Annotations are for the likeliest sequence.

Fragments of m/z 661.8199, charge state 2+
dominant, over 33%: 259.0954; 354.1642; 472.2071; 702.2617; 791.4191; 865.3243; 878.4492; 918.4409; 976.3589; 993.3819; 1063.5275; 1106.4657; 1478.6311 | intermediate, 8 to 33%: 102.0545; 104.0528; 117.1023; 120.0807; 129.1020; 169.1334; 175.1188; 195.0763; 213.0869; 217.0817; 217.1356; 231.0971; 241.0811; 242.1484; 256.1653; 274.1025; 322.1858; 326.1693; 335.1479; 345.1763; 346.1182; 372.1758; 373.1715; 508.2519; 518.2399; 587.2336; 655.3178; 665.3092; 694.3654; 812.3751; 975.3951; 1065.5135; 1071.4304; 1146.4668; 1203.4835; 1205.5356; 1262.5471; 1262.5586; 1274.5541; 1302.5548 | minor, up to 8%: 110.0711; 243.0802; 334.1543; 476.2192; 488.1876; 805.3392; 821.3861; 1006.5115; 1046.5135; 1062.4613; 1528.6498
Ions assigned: y1 at 175.1188, y2 at 322.1858, y5 at 694.3654, y6 at 791.4191, y7 at 878.4492, y8 at 1006.5115, y9 at 1063.5275, y9-NH3 at 1046.5135, imm. F at 120.0807
Rank 1: VC[Carbamidomethyl]GQSPPFQFR
Confidence: 0.99
Next best: none
Molecular formula: C59H87N17O16S
Precursor mass error: +1.1 ppm
Matched intensity: 16%
Neutral mass: 1321.625 Da
Order not shown by the fragments: V1-C2, P7-Q9

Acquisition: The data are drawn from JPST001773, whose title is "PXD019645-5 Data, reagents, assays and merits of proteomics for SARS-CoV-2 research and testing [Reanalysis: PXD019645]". The proteins were cleaved with trypsin. Instrument = Orbitrap Fusion Lumos.